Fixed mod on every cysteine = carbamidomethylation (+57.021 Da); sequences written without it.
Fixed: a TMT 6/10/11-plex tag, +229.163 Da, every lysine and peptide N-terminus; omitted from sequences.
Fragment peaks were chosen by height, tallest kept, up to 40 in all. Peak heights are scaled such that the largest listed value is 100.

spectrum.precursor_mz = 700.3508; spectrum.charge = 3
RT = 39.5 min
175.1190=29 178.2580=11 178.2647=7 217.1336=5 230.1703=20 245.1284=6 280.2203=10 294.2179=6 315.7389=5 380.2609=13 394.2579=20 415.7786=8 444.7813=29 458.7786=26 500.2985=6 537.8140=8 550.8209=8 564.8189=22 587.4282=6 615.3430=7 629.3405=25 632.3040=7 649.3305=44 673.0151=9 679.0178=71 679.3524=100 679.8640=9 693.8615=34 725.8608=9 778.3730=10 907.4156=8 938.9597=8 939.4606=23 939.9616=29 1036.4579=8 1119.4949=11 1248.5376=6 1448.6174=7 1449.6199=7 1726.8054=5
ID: KAEEM[+15.9949]EEEPFTER
Reliability: 99%
Next best: -
Theoretical neutral mass: 2098.0294 Da | Bond coverage: 8 of 12 | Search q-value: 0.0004 | Protein's organism: Cricetulus griseus | Precursor neutral mass: 2098.031 Da | Order taken from the database: A2-E3, P9-E12
Peak identities:
m/z 175.1190: y1
m/z 230.1703: tag ion
m/z 294.2179: b1++
m/z 394.2579: b3++
m/z 458.7786: b4++
m/z 587.4282: b1
m/z 632.3040: y5-NH3
m/z 649.3305: y5
m/z 679.0178: p-CH4SO+++
m/z 679.3524: p-CH4SO+++ isotope
m/z 725.8608: b8++
m/z 778.3730: y6
m/z 907.4156: y7
m/z 1036.4579: y8
m/z 1119.4949: y9-CH4SO
m/z 1248.5376: y10-CH4SO
m/z 1448.6174: y12-CH4SO
m/z 1449.6199: y12-CH4SO isotope

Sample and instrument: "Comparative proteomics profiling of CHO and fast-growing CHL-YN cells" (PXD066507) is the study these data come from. The sample was taken from Cricetulus griseus. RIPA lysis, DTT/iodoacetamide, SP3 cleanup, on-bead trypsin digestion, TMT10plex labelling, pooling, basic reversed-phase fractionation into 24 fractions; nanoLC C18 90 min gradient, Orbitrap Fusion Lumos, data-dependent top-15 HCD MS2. Conditions of this sample: tmt channels: CHO-K1-IgG cells, CHL-YN-IgG cells, lung tissue (triplicates); fraction: 23. The protein sample was treated with trypsin for digestion. Mass spectrometer Orbitrap Fusion Lumos, fragmentation HCD.